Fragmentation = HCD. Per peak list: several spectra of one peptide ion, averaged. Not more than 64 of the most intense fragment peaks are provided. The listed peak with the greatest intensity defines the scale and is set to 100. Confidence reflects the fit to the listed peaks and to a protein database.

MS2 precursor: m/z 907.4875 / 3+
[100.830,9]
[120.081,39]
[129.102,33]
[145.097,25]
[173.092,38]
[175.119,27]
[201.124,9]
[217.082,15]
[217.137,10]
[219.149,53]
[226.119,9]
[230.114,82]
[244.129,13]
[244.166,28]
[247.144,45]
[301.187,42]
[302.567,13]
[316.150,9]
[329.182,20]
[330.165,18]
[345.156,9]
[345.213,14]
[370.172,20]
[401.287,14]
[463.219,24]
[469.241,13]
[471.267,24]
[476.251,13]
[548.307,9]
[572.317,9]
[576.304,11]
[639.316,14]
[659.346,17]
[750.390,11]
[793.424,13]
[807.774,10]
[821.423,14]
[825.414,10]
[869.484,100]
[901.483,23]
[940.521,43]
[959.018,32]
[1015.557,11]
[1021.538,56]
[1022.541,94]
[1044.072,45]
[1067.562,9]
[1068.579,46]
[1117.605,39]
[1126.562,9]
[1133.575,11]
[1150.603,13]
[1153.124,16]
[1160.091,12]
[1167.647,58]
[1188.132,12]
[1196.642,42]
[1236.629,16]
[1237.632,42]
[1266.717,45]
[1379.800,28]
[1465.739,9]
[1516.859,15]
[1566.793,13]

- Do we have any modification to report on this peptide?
  No reportable modification.

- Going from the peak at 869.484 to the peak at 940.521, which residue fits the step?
  The spacing comes out at 71.037. That corresponds to alanine (A), residue mass 71.037.

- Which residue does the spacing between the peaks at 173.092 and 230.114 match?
  The two peaks differ by 57.022; this matches glycine (G), residue mass 57.021.

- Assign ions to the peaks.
  869.484 = y8, 230.114 = b3, 1167.647 = y11, 1068.579 = y10, 1266.717 = y12, 1044.072 = y21^2+, 940.521 = y9, 1196.642 = y24^2+, 301.187 = a4, 120.081 = imm F, 1117.605 = y22^2+, 173.092 = b2, 959.018 = y19^2+, 1379.800 = y13, 175.119 = y1, 145.097 = a2, 471.267 = y4, 901.483 = prec-18^3+, 329.182 = b4, 659.346 = y6, 1153.124 = y23^2+, 1516.859 = y14, 244.129 = int GVS, 469.241 = b6-18, 1188.132 = y24-17^2+, 1015.557 = y20^2+, 226.119 = int PQ, 572.317 = y5, 201.124 = int LS

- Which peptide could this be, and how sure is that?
  1) TAGVSAFGLGGTNAHLVVQAPLSTPQAR [99%]

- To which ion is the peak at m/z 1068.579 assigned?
  The ion y10 accounts for m/z 1068.579: the last 10 residues (QAPLSTPQAR), charge 1+.

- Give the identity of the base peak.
  The signal at m/z 869.484 is annotated y8: the last 8 residues (PLSTPQAR), charge 1+.